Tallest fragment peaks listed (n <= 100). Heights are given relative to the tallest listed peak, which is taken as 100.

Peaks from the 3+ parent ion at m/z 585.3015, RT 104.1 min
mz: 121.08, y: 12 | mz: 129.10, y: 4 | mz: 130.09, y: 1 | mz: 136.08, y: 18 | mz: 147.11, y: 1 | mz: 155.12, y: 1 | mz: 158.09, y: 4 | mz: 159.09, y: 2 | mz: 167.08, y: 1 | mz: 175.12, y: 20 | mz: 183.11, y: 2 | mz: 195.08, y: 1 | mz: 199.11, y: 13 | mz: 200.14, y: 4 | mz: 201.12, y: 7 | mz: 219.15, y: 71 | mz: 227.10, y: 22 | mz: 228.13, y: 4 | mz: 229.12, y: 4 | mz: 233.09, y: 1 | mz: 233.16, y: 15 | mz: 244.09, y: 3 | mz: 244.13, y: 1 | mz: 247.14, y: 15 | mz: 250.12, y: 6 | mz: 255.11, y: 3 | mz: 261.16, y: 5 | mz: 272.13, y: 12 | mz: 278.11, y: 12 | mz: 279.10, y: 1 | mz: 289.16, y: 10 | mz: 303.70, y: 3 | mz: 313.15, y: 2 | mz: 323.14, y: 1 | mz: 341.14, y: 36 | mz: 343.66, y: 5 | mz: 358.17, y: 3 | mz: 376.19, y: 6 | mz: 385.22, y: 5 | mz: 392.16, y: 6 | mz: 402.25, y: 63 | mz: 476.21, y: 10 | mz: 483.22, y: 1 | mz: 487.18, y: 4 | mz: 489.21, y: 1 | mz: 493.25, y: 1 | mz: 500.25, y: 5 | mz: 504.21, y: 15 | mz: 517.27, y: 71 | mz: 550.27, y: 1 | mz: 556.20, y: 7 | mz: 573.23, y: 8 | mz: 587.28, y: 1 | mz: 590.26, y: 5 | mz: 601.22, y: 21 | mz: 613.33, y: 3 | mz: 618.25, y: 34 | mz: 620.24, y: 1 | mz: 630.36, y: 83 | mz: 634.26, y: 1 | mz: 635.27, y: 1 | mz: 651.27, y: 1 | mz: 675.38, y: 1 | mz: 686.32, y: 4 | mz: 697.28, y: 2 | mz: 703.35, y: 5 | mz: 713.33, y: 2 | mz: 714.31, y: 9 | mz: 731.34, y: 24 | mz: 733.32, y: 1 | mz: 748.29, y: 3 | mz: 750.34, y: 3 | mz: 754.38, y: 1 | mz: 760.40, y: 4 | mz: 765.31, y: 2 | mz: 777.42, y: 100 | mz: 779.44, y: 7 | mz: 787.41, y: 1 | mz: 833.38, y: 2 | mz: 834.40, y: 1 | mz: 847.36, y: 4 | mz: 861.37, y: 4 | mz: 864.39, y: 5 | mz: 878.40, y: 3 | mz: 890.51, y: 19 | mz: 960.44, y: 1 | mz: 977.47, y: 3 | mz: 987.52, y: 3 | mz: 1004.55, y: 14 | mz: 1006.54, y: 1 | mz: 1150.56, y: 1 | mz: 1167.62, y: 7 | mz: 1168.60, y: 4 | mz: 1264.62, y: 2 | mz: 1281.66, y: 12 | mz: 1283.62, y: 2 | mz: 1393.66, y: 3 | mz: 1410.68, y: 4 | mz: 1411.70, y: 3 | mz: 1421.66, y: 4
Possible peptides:
1. FVPENYNIFLDINR, probability 0.99
PTMs: none
Backbone bonds with an ion: 11 of 13
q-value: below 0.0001
Source protein: Aminopeptidase (IGS65_002615, A0AAX1K4D9)
Species: Streptococcus mutans
Neutral mass: 1752.883 Da
Peak assignments:
* 777.42 = y6
* 630.36 = y5
* 517.27 = y4
* 219.15 = a2
* 402.25 = y3
* 341.14 = internal-PEN
* 618.25 = internal-PENYN
* 731.34 = internal-PENYNI
* 227.10 = internal-PE
* 175.12 = y1
* 890.51 = y7
* 136.08 = imm(Y)
* 247.14 = b2
* 504.21 = internal-PENY
* 233.16 = internal-IF-CO
* 1004.55 = y8
* 199.11 = internal-PE-CO
* 1281.66 = y10
* 278.11 = internal-NY
* 272.13 = y2-NH3
* 289.16 = y2
* 201.12 = internal-LD-CO
* 376.19 = internal-FLD
* 392.16 = internal-NYN
* 250.12 = internal-NY-CO
* 385.22 = y3-NH3
* 261.16 = internal-IF
* 864.39 = b7
* 500.25 = y4-NH3
* 229.12 = internal-LD
* 760.40 = y6-NH3
* 228.13 = internal-NI
* 200.14 = internal-NI-CO
* 847.36 = b7-NH3
* 158.09 = y1-NH3
* 613.33 = y5-NH3
* 750.34 = b6
* 977.47 = b8
* 987.52 = y8-NH3
* 244.09 = internal-EN
* 1264.62 = y10-NH3
* 323.14 = internal-PEN-H2O
* 733.32 = b6-NH3
* 754.38 = y12^2+
* 960.44 = b8-NH3
* 587.28 = b5

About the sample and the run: Sample origin: Streptococcus mutans serotype C. Recorded for this sample: material: cytoplasmic membrane; medium: Terleckyj defined medium; genotype: srtA deletion. enzyme=trypsin. Spectrometer: Q Exactive HF.